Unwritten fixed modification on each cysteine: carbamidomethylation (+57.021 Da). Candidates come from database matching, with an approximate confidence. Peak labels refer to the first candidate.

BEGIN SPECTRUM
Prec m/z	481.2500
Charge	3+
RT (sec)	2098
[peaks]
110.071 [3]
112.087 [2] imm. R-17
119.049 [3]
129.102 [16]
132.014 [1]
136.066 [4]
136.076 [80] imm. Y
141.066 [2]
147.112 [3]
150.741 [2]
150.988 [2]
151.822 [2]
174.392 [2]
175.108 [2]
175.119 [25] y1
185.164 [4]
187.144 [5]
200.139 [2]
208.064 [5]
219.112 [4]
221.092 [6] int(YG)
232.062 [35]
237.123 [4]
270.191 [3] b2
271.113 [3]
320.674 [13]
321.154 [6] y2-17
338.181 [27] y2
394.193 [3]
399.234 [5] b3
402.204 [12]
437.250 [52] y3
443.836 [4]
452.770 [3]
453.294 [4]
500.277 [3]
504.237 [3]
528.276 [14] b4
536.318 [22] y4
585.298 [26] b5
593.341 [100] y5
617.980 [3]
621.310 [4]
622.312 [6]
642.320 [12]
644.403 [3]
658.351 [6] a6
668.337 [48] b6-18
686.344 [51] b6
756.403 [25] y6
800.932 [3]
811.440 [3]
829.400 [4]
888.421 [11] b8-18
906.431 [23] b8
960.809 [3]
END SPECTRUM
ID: RIEEGTYGVVYR, probable, 90%
Formula: C64H100N18O20
Mass error: -5.5 ppm
Matched intensity: 74%
Bonds covered: 10 of 11
Precursor neutral mass: 1440.728 Da
Order taken from the database: R1-I2

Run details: Source species: Homo sapiens. Fragmentation was done with HCD.